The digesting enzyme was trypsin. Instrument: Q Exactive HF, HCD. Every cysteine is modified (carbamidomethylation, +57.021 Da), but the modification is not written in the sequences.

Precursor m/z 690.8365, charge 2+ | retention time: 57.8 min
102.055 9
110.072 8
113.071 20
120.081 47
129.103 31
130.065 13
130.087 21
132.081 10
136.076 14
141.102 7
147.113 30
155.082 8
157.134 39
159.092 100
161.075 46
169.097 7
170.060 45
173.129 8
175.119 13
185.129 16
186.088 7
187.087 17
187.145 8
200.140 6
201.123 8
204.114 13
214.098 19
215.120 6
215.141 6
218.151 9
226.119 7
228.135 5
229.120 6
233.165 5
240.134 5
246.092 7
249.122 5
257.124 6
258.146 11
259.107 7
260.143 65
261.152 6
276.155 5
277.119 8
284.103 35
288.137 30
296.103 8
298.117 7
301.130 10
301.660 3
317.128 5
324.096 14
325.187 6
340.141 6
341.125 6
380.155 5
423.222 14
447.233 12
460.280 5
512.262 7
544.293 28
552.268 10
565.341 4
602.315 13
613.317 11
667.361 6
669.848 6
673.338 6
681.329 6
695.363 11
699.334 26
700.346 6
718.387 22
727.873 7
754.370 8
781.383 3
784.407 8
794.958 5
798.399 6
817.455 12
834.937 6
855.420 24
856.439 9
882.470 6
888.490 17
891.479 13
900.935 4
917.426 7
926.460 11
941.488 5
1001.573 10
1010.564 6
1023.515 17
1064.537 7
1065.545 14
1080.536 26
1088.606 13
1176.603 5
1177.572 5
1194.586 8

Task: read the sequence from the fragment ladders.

The 2+ precursor at m/z 690.8365 corresponds to a neutral mass of 1379.658 Da.

y ions: C-terminus first, starting mass water plus a proton (19.018):
y1 147.113: +128.095 = K
y2 276.155: +129.042 = E
y3 423.222: +147.067 = F
y4 552.268: +129.046 = E
y5 699.334: +147.066 = F
y6 798.399: +99.065 = V
y7 855.420: +57.021 = G
y8 926.460: +71.040 = A
y9 1023.515: +97.055 = P
y10 1080.536: +57.021 = G
y11 1194.586: +114.050 = N
From the end of the y ladder to the whole peptide (MH+): 186.08 = W

Sequence matched: WNGPAGVFEFEK (theoretical mass 1379.651 Da).

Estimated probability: 0.99
Matched peaks:
147.11: y1
276.16: y2
423.22: y3
552.27: y4
699.33: y5
798.40: y6
855.42: y7
926.46: y8
1023.52: y9
512.26: y9^2+
1080.54: y10
1194.59: y11
301.13: b2
129.10: y1-H2O
130.09: y1-NH3
258.15: y2-H2O
681.33: y5-H2O
781.38: y6-NH3
284.10: b2-NH3
340.14: b3-H2O
341.13: b3-NH3
226.12: int GPA
228.14: int AGV
325.19: int PAGV
102.06: imm E
120.08: imm F
159.09: imm W